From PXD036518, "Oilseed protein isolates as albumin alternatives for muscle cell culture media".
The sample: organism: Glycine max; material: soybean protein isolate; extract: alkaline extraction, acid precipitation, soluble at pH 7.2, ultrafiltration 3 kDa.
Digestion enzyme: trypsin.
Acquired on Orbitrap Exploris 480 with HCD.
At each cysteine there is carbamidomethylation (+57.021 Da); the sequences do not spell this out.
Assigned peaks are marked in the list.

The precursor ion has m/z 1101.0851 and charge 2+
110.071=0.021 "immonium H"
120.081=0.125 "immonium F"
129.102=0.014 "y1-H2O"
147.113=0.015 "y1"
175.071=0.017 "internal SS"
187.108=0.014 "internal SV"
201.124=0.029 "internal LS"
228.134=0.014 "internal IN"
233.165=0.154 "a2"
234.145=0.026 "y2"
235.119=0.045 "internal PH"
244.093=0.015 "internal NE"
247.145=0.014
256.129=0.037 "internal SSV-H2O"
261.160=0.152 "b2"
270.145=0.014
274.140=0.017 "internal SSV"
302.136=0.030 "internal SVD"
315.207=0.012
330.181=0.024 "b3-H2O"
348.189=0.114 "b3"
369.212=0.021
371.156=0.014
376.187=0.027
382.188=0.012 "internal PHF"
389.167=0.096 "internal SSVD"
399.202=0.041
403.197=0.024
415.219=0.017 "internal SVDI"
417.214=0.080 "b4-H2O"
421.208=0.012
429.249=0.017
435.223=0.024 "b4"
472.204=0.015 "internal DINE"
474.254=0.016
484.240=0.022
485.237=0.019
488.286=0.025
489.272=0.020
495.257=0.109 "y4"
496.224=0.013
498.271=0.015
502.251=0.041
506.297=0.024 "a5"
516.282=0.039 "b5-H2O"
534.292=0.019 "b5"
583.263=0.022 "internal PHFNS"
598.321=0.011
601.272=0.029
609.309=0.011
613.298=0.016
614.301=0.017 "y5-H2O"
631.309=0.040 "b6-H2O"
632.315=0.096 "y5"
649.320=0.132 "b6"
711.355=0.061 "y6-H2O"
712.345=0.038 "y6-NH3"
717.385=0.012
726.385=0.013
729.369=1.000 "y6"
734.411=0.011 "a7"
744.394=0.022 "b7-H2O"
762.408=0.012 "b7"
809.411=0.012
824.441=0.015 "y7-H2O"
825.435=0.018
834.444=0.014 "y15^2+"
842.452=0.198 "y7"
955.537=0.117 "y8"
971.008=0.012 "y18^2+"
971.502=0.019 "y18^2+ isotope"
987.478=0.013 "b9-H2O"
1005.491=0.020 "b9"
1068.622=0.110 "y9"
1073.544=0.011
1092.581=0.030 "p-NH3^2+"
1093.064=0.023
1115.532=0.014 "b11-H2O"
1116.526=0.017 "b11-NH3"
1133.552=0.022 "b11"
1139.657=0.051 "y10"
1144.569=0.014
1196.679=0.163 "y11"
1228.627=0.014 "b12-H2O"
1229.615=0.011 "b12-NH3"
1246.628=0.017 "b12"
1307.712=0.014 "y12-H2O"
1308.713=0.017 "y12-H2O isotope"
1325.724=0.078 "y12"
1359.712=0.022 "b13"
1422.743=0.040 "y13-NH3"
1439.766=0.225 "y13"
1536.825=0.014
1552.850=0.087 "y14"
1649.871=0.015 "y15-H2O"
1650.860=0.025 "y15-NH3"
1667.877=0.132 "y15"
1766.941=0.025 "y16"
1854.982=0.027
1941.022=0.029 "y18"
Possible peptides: {"FLSSVDINEGALLLPHFNSK": "firm, 99%"}
Mods: none | Molecular formula: C101H157N25O30 | Calculated mass: 2200.1528 Da | Share of listed intensity explained: 88% | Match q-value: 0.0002 | Precursor neutral mass: 2200.156 Da | Termini: one end was not made by the enzyme